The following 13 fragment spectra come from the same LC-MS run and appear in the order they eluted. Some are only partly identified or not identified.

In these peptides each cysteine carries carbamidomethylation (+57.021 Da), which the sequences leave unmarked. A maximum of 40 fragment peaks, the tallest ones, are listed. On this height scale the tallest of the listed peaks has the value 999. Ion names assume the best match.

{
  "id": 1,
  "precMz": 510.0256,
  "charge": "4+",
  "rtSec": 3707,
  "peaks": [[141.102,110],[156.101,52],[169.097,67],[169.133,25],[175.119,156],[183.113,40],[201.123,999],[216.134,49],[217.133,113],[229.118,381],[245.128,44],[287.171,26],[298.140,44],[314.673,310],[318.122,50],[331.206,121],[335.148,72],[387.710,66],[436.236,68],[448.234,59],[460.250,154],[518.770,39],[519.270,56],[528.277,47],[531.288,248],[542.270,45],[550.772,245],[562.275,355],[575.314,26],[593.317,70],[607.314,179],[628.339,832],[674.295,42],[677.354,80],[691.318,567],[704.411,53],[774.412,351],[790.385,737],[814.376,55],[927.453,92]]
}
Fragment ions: 628.339 is y6 | 314.673 is y6²⁺ | 531.288 is y5 | 550.772 is b11²⁺ | 607.314 is b12²⁺ | 175.119 is y1 | 460.250 is y4 | 331.206 is y3 | 298.140 is int PAE | 287.171 is b3
Proposed peptide: ASKPM(ox)KPAASDLPVPAEGVR (90%)
Modified residues: oxidation on M5
Elemental formula: C88H149N25O28S
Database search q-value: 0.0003
Protein match: Caldesmon 1 (Cald1, E9QA15)
Order taken from the database: A1-K3, P4-D11, P13-V14, G18-V19
Probably mixed in: DIVENICR, charge 2, m/z 509.75; its peaks: 229.118 is b2 | 335.148 is y2 | 448.234 is y3 | 562.275 is y4 | 691.318 is y5 | 790.385 is y6

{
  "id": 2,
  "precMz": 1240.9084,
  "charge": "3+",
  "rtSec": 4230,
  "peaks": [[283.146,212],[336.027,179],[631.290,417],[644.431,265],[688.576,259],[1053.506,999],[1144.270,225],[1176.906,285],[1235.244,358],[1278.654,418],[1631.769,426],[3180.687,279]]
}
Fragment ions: 1053.506 is b10 | 1278.654 is y11 | 631.290 is y5 | 1235.244 is prec-NH3³⁺
Proposed peptide: ETQTPVTAQPKEDEEEEDDVATPKPPVEPEEEK (60%)

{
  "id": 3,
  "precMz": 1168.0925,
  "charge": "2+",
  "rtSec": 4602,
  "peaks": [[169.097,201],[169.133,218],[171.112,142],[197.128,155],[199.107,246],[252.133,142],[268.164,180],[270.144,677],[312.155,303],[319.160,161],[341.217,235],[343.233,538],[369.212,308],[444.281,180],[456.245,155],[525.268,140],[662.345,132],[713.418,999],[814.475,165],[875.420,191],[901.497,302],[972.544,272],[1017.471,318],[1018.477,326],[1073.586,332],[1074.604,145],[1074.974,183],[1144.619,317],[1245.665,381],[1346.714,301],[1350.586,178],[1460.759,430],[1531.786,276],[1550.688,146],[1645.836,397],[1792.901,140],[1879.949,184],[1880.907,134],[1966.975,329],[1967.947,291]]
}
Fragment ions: 713.418 is y7 | 270.144 is b3 | 343.233 is y3 | 1460.759 is y15 | 1645.836 is y17 | 1245.665 is y13 | 1073.586 is y11 | 1966.975 is y20 | 1144.619 is y12 | 369.212 is b4 | 901.497 is y9 | 1346.714 is y14 | 1531.786 is y16 | 972.544 is y10 | 199.107 is b2 | 341.217 is a4 | 169.133 is int PV-CO | 169.097 is int PA | 875.420 is b9 | 1879.949 is y19 | 268.164 is int PAV | 444.281 is y4 | 456.245 is b5 | 197.128 is int PV | 252.133 is b3-H2O | 171.112 is a2 | 1792.901 is y18 | 525.268 is b6-H2O
Proposed peptide: TPAVSSFNANTTATASTPATTPVK (99%)
Modified residues: none
Elemental formula: C100H163N27O37
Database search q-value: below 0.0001
Protein match: Sciellin (Scel, Q9EQG3)
Order taken from the database: T1-P2, S16-T17, P18-T20, P22-K24

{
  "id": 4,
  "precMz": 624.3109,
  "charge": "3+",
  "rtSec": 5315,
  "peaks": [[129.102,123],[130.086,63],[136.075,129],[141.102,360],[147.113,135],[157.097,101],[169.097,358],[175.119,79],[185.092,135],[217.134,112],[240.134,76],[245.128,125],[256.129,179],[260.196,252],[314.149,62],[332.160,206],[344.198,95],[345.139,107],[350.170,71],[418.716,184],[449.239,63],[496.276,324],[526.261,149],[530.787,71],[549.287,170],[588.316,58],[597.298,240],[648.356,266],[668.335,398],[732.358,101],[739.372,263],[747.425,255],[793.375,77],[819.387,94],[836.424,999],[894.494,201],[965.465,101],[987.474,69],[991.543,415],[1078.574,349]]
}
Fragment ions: 836.424 is y8 | 668.335 is y6 | 739.372 is y7 | 597.298 is y5 | 332.160 is b3-H2O | 418.716 is y8²⁺ | 526.261 is y4 | 136.075 is imm Y | 345.139 is int SEQ | 965.465 is y9 | 175.119 is y1 | 793.375 is b7 | 240.134 is int PAA | 350.170 is b3 | 449.239 is b4
Proposed peptide: YSVVSEQLEPAAASTYR (99%)
Modified residues: none
Elemental formula: C82H127N21O29
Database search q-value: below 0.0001
Protein match: Plakophilin-3 (Pkp3, Q9QY23)
Order taken from the database: Y1-V3, S5-Q7, S14-Y16
Probably mixed in: APSPFVVSSDIK, charge 2, m/z 623.84; its peaks: 147.113 is y1 | 169.097 is b2 | 256.129 is b3 | 260.196 is y2 | 549.287 is y5 | 648.356 is y6 | 747.425 is y7 | 894.494 is y8 | 987.474 is b10 | 991.543 is y9 | 1078.574 is y10

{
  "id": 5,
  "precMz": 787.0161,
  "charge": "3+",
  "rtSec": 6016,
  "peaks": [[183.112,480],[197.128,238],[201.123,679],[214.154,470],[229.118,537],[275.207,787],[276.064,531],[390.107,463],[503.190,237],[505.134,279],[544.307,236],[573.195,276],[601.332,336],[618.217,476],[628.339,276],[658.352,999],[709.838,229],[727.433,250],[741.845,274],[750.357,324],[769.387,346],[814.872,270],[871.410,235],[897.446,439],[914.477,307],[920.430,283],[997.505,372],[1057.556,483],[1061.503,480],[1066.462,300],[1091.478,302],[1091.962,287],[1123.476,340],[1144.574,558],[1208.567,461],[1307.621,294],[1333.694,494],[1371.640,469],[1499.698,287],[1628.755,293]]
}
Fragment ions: 658.352 is y7 | 275.207 is y2 | 201.123 is a2 | 1144.574 is y11-CH4SO | 229.118 is b2 | 276.064 is int DC | 1061.503 is y10 | 618.217 is b5 | 1371.640 is y12 | 390.107 is int CDN | 1208.567 is y11 | 897.446 is y9-NH3 | 997.505 is y10-CH4SO | 769.387 is y8-NH3 | 1123.476 is y19²⁺ | 601.332 is y6 | 750.357 is y13²⁺ | 914.477 is y9 | 1091.478 is y19-CH4SO²⁺ | 1628.755 is y14 | 1499.698 is y13 | 505.134 is int DCDN | 741.845 is y13-NH3²⁺ | 814.872 is y14²⁺ | 503.190 is int CDNL | 544.307 is y5 | 871.410 is y15²⁺
Proposed peptide: IDCDNLEQYFM(ox)QQGGGPDKK (99%)
Modified residues: oxidation on M11
Elemental formula: C99H151N27O36S2
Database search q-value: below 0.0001
Protein match: ATP-dependent RNA helicase DDX1 (Ddx1, Q91VR5)
Order taken from the database: C3-N5, G16-D18

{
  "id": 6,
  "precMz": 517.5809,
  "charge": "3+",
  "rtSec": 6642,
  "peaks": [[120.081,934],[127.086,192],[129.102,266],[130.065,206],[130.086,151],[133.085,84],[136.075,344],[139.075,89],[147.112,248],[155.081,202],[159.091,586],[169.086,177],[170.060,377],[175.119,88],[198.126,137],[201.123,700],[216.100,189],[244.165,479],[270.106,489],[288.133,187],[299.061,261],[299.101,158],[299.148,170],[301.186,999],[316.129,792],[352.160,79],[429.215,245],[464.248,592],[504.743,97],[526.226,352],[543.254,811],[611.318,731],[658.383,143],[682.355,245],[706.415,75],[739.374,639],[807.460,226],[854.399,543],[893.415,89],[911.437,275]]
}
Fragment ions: 301.186 is y3 | 120.081 is imm F | 543.254 is b4 | 316.129 is b2 | 611.318 is y5 | 739.374 is y7 | 464.248 is y4 | 159.091 is imm W | 854.399 is y8 | 270.106 is int PGD | 244.165 is y2 | 526.226 is b4-NH3 | 136.075 is imm Y | 129.102 is y1-H2O | 147.112 is y1 | 682.355 is y6 | 429.215 is b3 | 155.081 is int PG | 127.086 is int PG-CO | 288.133 is a2 | 130.086 is y1-NH3 | 504.743 is y10²⁺ | 893.415 is y9-H2O
Proposed peptide: WELNPGDGAFYGPK (99%)
Modified residues: none
Elemental formula: C73H99N17O21
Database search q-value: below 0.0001
Protein match: Threonine--tRNA ligase 1, cytoplasmic (Tars1, Q9D0R2)
Order taken from the database: W1-E2, P5-G6

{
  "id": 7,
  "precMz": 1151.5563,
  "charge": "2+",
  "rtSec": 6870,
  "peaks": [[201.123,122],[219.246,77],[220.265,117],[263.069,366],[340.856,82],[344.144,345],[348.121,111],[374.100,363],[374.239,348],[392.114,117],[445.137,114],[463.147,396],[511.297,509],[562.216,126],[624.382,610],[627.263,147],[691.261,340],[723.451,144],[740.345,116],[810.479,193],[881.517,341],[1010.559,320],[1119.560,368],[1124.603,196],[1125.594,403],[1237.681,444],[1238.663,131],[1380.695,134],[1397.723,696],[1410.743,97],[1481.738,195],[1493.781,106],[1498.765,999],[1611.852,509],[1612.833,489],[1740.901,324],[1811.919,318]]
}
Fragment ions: 1498.765 is y13 | 1397.723 is y12 | 624.382 is y5 | 1611.852 is y14 | 511.297 is y4 | 1237.681 is y11 | 463.147 is int EDM(ox)A | 1119.560 is prec-CH4SO²⁺ | 263.069 is int DM(ox) | 374.100 is int EDM(ox)-H2O | 374.239 is y3 | 344.144 is b3 | 881.517 is y8 | 691.261 is b6 | 1740.901 is y15 | 1010.559 is y9 | 1811.919 is y16 | 1124.603 is y10 | 1481.738 is y13-NH3 | 810.479 is y7 | 627.263 is b6-CH4SO | 723.451 is y6 | 1380.695 is y12-NH3 | 562.216 is b5 | 201.123 is a2 | 392.114 is int EDM(ox) | 740.345 is b7-CH4SO | 348.121 is int M(ox)AE
Proposed peptide: VEDM(ox)AELTCLNEASVLHNLK (99%)
Modified residues: oxidation on M4
Elemental formula: C96H160N26O35S2
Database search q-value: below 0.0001
Order taken from the database: V1-D3, N18-K20

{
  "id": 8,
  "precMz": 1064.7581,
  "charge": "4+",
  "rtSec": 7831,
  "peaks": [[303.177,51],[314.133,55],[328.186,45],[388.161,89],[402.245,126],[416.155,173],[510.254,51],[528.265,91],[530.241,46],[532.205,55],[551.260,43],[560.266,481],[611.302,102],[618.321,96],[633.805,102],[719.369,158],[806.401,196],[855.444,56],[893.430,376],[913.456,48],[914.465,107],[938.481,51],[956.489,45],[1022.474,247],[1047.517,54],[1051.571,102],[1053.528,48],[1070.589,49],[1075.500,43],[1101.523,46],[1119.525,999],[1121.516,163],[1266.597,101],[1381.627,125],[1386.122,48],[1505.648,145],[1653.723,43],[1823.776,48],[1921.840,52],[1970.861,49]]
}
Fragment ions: 1119.525 is y10 | 560.266 is y10²⁺ | 893.430 is y8 | 1022.474 is y9 | 806.401 is y7 | 719.369 is y6 | 402.245 is y3 | 1381.627 is y12 | 1051.571 is b10-H2O | 633.805 is y11²⁺ | 1266.597 is y11 | 618.321 is y5 | 528.265 is int PSETL | 855.444 is b8 | 314.133 is int EPS | 532.205 is int PSTMD | 938.481 is b9-H2O | 303.177 is y2 | 1386.122 is y25²⁺ | 1101.523 is y10-H2O | 956.489 is b9 | 328.186 is b3 | 551.260 is y10-H2O²⁺
Proposed peptide: VVEPSETLTIVSETPTEVHPEPSPSTMDFPESSTTDVQR (90%)
Modified residues: none
Elemental formula: C182H287N45O70S
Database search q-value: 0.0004
Protein match: Protein SON (Son, Q9QX47)
Order taken from the database: V1-E3, P4-L8, I10-T14, P15-M27, T35-D36, Q38-R39

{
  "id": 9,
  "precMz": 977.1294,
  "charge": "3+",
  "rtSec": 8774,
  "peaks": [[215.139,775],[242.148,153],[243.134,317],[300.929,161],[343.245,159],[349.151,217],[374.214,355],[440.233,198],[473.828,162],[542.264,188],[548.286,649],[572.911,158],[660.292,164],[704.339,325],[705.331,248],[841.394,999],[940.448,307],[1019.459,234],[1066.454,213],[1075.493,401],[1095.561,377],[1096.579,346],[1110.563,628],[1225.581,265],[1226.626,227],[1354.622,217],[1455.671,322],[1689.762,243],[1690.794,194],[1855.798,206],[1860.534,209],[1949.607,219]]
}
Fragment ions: 841.394 is y7 | 215.139 is a2 | 1110.563 is y10 | 374.214 is y3 | 704.339 is y6 | 1455.671 is y13 | 243.134 is b2 | 940.448 is y8 | 1225.581 is y11 | 1689.762 is y15 | 1019.459 is y18²⁺ | 349.151 is int QGY | 1354.622 is y12
Proposed peptide: EILNFFQGYQYATEDGLVHTNDQAR (90%)
Modified residues: none
Elemental formula: C130H189N35O43
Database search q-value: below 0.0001
Protein match: Epithelial splicing regulatory protein 1 (Esrp1, Q3US41)
Order taken from the database: E1-I2, L3-Q7, G8-Q10, Y11-A12, G16-L17, T20-D22, Q23-R25

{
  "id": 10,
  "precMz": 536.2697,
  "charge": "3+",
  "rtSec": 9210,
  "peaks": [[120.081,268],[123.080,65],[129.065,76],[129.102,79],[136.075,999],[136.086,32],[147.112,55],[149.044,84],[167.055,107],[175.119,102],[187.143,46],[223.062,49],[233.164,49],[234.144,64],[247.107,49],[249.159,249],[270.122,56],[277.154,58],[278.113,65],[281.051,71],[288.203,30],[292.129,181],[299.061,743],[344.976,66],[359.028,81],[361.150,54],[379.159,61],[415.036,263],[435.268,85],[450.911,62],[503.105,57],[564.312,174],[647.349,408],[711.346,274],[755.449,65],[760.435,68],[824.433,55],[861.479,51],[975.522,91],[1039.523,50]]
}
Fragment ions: 136.075 is imm Y | 647.349 is y5-CH4SO | 711.346 is y5 | 120.081 is imm F | 249.159 is int YI-CO | 292.129 is b3 | 564.312 is y4 | 175.119 is y1 | 975.522 is y8-CH4SO | 435.268 is y3 | 129.065 is b2 | 760.435 is y6-CH4SO | 278.113 is int YN | 379.159 is int YNT | 277.154 is int YI | 824.433 is y6 | 361.150 is int YNT-H2O | 861.479 is y7-CH4SO | 1039.523 is y8 | 288.203 is y2
Proposed peptide: GAYIYNTLM(ox)EFIR (99%)
Modified residues: oxidation on M9
Elemental formula: C74H111N17O21S
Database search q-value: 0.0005
Protein match: Threonine--tRNA ligase 1, cytoplasmic (Tars1, Q9D0R2)
Order taken from the database: G1-A2, I4-Y5, N6-T7

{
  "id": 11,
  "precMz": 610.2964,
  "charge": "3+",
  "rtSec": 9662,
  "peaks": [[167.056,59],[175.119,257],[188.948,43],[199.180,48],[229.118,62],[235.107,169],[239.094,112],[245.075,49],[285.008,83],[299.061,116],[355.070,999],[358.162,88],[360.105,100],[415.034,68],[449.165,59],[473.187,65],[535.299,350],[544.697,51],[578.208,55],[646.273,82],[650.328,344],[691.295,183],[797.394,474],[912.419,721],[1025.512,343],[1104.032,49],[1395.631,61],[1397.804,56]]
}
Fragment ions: 912.419 is y7 | 797.394 is y6 | 535.299 is y4 | 650.328 is y5 | 1025.512 is y8 | 175.119 is y1 | 691.295 is b6 | 360.105 is int DDE | 358.162 is int DEL | 473.187 is int DDEL | 229.118 is int ID | 449.165 is b4 | 578.208 is b5 | 245.075 is int DE
Proposed peptide: FADDELIIDFDNFVR (99%)
Modified residues: none
Elemental formula: C84H121N19O27
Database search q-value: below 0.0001
Protein match: Calpain-2 catalytic subunit (Capn2, O08529)
Order taken from the database: F1-D4, N12-V14

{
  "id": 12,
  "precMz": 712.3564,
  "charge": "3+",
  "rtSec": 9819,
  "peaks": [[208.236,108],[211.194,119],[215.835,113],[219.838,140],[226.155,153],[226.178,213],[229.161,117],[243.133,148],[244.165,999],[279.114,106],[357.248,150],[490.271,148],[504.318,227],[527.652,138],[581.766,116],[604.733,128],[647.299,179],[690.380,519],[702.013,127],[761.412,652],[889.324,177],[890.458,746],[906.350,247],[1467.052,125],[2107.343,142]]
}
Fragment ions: 244.165 is y2 | 890.458 is y8 | 761.412 is y7 | 690.380 is y6 | 906.350 is b8 | 504.318 is y4 | 889.324 is b8-NH3 | 226.155 is y2-H2O | 357.248 is y3 | 243.133 is int IE
Proposed peptide: VEDNDGEFLLIEAADFLPK (90%)
Modified residues: none
Elemental formula: C97H147N21O33
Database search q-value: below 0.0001
Protein match: Protein ecdysoneless homolog (Ecd, Q9CS74)
Order taken from the database: V1-F8, A14-D15, P18-K19

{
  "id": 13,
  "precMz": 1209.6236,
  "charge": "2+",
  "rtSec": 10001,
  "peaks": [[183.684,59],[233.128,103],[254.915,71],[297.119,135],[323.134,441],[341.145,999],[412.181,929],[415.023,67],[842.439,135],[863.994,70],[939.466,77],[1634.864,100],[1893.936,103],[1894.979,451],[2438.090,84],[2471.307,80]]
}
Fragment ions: 341.145 is b3 | 412.181 is b4 | 323.134 is b3-H2O | 842.439 is y6
Proposed peptide: (pyro)-QTQAIPYTGPFYLLYYQLQK (60%)

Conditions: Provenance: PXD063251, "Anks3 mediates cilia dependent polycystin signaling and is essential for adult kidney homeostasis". In terms of species, the sample is from Mus musculus. The study asks how Anks3 mediates cilia-dependent polycystin signaling in the kidney. Anks3 was immunoprecipitated from primary kidney cell cultures of an inducible Pkd1 conditional mouse line, with (Pkd1 knockout) or without (wild type) in vitro doxycycline induction, three mice each. The Anks3 interactors and phosphorylation changes were compared by label-free proteomics. Anti-Anks3 immunoprecipitation with Protein G magnetic beads; SDS-PAGE, 75 kDa band excised, in-gel reduction, alkylation and trypsin digestion; nanoACQUITY C18 nanoLC, Orbitrap HCD MS/MS, label-free quantitation, triplicate injections. Recorded for this sample: strain: Pkd1 flox/flox; Pax8rtTA; TetOCre; material: primary kidney cell culture; extract: anti-Anks3 immunoprecipitate, 75 kDa gel band. The peptides result from digestion with trypsin. The spectra were recorded on Q Exactive Plus.